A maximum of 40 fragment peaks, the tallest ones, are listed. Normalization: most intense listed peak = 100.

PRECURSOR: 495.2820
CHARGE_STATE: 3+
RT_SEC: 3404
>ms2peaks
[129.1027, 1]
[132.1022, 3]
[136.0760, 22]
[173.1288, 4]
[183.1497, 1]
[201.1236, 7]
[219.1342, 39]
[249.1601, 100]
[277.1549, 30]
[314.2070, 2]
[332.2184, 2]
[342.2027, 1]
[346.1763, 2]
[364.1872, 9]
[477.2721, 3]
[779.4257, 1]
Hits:
* QGQMNVLKPLIDK (0.60)
Assigned peaks: [(129.1027, "y1-H2O")]

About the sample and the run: The sample was obtained from Moorella thermoacetica ATCC 39073. Conditions of this sample: strain: ATCC 39073. Peptides were produced with trypsin as the protease. Fragment spectra were generated by HCD and measured on Orbitrap Fusion Lumos.